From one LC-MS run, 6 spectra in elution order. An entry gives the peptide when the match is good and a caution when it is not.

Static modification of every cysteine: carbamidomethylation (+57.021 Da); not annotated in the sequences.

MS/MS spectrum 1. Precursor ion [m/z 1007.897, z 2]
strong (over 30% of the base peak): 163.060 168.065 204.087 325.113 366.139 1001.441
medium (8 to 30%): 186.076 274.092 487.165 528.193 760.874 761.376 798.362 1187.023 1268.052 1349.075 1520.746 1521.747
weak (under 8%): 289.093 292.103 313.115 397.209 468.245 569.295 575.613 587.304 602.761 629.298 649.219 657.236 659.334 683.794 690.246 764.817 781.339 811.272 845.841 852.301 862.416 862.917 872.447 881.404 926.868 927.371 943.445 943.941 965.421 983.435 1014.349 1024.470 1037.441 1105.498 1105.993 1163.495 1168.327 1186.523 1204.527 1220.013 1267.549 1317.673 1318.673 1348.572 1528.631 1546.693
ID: NDTASYK, glycosylated (about 1216 Da of glycan, composition uncertain)
Certainty: 90%
Lower-ranked matches: none close
Matched peaks: 168.065 ox HexNAc-2H2O, 186.076 ox HexNAc-H2O, 204.087 ox HexNAc, 313.115 b3-H2O, 366.139 ox HexHexNAc, 397.209 y3, 468.245 y4, 528.193 ox Hex2HexNAc, 569.295 y5, 602.761 Y2^2, 683.794 Y3^2, 764.817 Y4^2, 798.362 Y0, 845.841 Y5^2, 1001.441 Y1, 1204.527 Y2, 1528.631 Y4

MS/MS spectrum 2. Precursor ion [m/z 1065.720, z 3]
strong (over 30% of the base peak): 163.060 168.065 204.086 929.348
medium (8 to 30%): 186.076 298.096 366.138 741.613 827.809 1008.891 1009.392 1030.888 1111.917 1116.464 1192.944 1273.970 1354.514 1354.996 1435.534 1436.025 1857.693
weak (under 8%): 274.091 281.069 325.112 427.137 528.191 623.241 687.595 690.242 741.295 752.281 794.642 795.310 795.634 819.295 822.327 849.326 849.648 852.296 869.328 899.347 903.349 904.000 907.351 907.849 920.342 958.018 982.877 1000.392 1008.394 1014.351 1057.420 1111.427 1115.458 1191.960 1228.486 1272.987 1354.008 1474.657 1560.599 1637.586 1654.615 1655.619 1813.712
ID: CHEGNGTFECGACR with an N-glycan of about 1541 Da, composition not settled
Certainty: 90%
Lower-ranked matches: none close
Matched peaks: 168.065 ox HexNAc-2H2O, 186.076 ox HexNAc-H2O, 204.086 ox HexNAc, 298.096 b2, 366.138 ox HexHexNAc, 427.137 b3, 528.191 ox Hex2HexNAc, 623.241 y5, 687.595 Y2^3, 741.613 Y3^3, 752.281 y6, 795.634 Y4^3, 827.809 Y0^2, 849.648 Y5^3, 899.347 y7, 903.349 b8, 929.348 Y1^2, 1000.392 y8, 1030.888 Y2^2, 1057.420 y9, 1111.917 Y3^2, 1192.944 Y4^2, 1228.486 y11, 1273.970 Y5^2, 1654.615 Y0, 1655.619 Y0 isotope, 1857.693 Y1

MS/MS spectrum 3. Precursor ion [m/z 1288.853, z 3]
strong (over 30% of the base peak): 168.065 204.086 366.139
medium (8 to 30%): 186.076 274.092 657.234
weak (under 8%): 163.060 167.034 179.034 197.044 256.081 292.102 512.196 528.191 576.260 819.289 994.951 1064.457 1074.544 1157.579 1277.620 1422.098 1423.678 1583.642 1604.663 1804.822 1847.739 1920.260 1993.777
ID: no confident match

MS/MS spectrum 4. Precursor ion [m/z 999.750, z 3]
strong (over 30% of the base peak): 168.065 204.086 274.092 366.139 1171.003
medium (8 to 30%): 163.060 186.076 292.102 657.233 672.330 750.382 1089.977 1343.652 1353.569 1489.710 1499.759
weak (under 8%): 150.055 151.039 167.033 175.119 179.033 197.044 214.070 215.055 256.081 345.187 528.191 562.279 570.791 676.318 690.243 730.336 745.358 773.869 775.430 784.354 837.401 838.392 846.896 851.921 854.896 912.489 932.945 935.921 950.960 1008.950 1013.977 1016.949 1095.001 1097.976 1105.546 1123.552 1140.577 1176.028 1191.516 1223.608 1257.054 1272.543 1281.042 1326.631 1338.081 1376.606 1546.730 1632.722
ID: NN[+1856.6556]HTASILDR
Certainty: 90%
Lower-ranked matches: none close
Chemical formula: C117H193N21O69 | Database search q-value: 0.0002
Matched peaks: 168.065 ox HexNAc-2H2O, 175.119 y1, 186.076 ox HexNAc-H2O, 204.086 ox HexNAc, 274.092 ox NeuAc-H2O, 292.102 ox NeuAc, 366.139 ox HexHexNAc, 528.191 ox Hex2HexNAc, 570.791 Y0^2, 657.233 ox HexHexNAcNeuAc, 672.330 Y1^2, 745.358 Y1+Fuc^2, 773.869 Y2^2, 775.430 y7, 846.896 Y2+Fuc^2, 854.896 Y3^2, 912.489 y8, 935.921 Y4^2, 1016.949 Y5^2, 1140.577 Y0, 1343.652 Y1, 1489.710 Y1+Fuc, 1546.730 Y2

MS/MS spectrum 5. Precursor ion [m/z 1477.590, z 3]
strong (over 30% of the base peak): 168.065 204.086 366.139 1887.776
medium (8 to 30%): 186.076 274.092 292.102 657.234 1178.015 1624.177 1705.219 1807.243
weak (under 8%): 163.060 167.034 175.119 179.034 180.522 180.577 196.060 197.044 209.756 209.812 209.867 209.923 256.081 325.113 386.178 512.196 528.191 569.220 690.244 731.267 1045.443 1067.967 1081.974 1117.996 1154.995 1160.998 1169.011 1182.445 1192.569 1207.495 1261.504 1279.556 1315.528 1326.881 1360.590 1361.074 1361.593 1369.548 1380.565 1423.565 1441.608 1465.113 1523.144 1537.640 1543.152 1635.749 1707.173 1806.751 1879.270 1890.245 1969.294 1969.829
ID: RNDAGSYECEIQNPASANR, glycosylated (about 2279 Da of glycan, composition uncertain)
Certainty: 90%
Lower-ranked matches: none close
Matched peaks: 168.065 ox HexNAc-2H2O, 175.119 y1, 186.076 ox HexNAc-H2O, 204.086 ox HexNAc, 274.092 ox NeuAc-H2O, 292.102 ox NeuAc, 366.139 ox HexHexNAc, 386.178 b3, 528.191 ox Hex2HexNAc, 657.234 ox HexHexNAcNeuAc, 1178.015 Y1^2, 1182.445 b10, 1279.556 Y2^2, 1360.590 Y3^2, 1441.608 Y4^2, 1537.640 b13

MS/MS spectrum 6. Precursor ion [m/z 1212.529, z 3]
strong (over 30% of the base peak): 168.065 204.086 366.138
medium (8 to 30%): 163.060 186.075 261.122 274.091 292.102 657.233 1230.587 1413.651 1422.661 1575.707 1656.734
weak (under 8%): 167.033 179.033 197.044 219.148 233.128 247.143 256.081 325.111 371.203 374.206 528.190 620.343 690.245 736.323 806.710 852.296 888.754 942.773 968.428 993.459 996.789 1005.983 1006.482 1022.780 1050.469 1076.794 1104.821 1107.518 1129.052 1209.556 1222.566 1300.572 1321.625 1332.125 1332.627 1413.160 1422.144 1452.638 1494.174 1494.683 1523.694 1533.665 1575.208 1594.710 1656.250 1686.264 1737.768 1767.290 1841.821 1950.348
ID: VFPYISVMVNNGSLSYDHSK plus an N-glycan near 1378 Da; its composition is open
Certainty: 90%
Lower-ranked matches: none close
Matched peaks: 168.065 ox HexNAc-2H2O, 186.075 ox HexNAc-H2O, 204.086 ox HexNAc, 219.148 a2, 233.128 PY-CO internal, 247.143 b2, 261.122 PY internal, 366.138 ox HexHexNAc, 371.203 y3, 374.206 PYI internal, 528.190 ox Hex2HexNAc, 620.343 b5, 736.323 y6, 993.459 y9, 1005.983 y18^2, 1006.482 y18^2 isotope, 1050.469 Y5^3, 1129.052 Y0^2, 1230.587 Y1^2, 1332.125 Y2^2, 1332.627 Y2^2 isotope, 1413.160 Y3^2, 1413.651 Y3^2 isotope, 1494.174 Y4^2, 1494.683 Y4^2 isotope, 1575.208 Y5^2, 1575.707 Y5^2 isotope

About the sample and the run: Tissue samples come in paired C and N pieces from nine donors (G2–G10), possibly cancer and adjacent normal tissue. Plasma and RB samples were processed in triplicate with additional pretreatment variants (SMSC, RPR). Digest: trypsin. Tandem mass spectra were obtained by HCD.